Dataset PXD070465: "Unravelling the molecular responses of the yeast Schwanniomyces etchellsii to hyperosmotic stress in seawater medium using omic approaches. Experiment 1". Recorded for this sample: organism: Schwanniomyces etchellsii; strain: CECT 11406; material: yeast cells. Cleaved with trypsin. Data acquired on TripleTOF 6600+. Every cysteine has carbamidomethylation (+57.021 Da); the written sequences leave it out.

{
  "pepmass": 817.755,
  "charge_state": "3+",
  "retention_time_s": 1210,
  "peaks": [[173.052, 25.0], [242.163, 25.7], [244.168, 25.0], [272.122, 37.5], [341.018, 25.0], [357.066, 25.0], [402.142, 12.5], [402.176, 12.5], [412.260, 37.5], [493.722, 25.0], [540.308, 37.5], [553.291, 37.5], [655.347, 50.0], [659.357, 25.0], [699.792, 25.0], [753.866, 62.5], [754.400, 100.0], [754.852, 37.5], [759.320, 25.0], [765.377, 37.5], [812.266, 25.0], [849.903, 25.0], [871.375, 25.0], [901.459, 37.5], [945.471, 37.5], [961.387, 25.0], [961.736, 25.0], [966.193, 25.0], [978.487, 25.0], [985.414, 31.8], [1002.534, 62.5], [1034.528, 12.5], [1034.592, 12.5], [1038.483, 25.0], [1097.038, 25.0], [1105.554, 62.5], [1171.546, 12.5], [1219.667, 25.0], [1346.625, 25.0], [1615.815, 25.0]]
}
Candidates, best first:
* LQPVHGSVTEGLGSSTFVDGAPAPK - probable, 90%
Modified residues: none | Elemental formula: C108H171N29O36 | Calculated monoisotopic mass: 2450.2442 Da | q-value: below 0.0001 | Order not fixed by the main ion series: L1-G11, L12-S15, T16-V18, D19-A21, P22-A23, P24-K25
Identified fragments: 1002.53 is y10 | 655.35 is y7 | 412.26 is y4 | 553.29 is b11 2+ | 901.46 is y19-H2O 2+ | 244.17 is y2 | 1615.82 is y17-H2O